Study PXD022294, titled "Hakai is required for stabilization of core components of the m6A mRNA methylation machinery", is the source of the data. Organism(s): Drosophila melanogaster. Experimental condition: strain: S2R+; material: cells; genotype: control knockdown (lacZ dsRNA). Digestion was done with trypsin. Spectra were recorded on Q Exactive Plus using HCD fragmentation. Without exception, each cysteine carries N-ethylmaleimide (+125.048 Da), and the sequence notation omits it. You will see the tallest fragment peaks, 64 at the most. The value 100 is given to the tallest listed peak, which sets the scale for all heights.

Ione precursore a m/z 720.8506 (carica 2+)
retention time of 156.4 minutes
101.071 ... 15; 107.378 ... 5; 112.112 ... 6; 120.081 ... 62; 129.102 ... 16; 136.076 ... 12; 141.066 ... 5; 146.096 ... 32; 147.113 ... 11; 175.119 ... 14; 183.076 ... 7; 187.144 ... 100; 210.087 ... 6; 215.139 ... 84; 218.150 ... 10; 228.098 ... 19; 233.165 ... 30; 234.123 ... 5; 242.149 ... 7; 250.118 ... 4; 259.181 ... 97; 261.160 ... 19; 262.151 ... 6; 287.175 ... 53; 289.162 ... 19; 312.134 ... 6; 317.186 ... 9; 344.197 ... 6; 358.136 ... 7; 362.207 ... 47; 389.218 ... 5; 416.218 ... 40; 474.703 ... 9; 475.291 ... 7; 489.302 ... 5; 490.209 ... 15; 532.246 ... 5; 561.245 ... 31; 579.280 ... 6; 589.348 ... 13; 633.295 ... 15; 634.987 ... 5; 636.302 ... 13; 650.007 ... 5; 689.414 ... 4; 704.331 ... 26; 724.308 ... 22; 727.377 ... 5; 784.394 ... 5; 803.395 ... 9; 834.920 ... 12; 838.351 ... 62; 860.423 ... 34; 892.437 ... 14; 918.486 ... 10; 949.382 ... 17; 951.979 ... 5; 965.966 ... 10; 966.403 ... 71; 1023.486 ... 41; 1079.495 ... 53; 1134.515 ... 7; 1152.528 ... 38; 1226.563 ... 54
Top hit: TLFLQNYACSR
Reliability: 99%
Mods: only the fixed ones
Formula: C64H97N17O19S
Calculated monoisotopic mass: 1439.6867 Da
Mass error: -0.1 ppm
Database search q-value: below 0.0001
Observed mass: 1439.687 Da
Peak assignments: 187.144 is a2; 215.139 is b2; 966.403 is y7; 838.351 is y6; 120.081 is immonium F; 1226.563 is y9; 1079.495 is y8; 362.207 is b3; 561.245 is y4; 233.165 is int LF-CO; 724.308 is y5; 261.160 is int LF; 949.382 is y7-NH3; 101.071 is immonium Q; 490.209 is y3; 175.119 is y1; 136.076 is immonium Y; 474.703 is y7-H2O^2; 242.149 is int LQ; 475.291 is b4; 262.151 is y2; 344.197 is b3-H2O; 389.218 is int FLQ